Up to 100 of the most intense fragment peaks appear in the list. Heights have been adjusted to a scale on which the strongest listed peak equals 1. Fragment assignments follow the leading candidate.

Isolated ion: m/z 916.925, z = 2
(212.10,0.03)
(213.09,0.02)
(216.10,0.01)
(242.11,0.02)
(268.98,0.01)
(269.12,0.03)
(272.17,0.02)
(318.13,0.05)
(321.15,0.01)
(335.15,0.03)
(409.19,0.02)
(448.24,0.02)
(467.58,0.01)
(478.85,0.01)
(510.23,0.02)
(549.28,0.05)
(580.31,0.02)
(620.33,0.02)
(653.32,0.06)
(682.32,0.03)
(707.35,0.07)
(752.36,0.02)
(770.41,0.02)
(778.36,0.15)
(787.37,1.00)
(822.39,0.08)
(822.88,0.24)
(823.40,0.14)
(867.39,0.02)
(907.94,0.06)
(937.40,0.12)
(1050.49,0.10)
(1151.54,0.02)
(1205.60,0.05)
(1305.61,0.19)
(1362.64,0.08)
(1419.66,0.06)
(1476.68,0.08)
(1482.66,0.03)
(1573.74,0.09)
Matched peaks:
y2 +C(+57.02)R 335.15
y3 +I 448.24
y4 +T 549.28
y5 +A 620.33
y6 +S 707.35
y7 +D 822.39
y8 +D 937.40
y9 +L 1050.49
y10 +T 1151.54
y12 +PG 1305.61
y12^2+ 653.32
y13 +G 1362.64
y14 +G 1419.66
y15 +G 1476.68
y16 +P 1573.74
y16^2+ 787.37
y17^2+ +A 822.88
b9 682.32
y16-H2O^2+ 778.36
b3-H2O 242.11
b7-H2O 510.23
precursor-H2O^2+ 907.94
int PGG 212.10
int PGGG 269.12
Proposed peptide: TSAPGGGPGTLDDSATIC(+57.02)R (almost certain, 99%)
Explained intensity: 85%
Organism: Homo sapiens
Stretches of unproven order: T1-S2, P8-G9, C18-R19

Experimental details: Sample: Homo sapiens. Sample conditions: run type: fraction series; material: cell lysate tryptic digest; method: 2D SCX-RP UHPLC-MS/MS, long gradients; fraction: SCX 10 mM salt step. Fragmentation was carried out by HCD.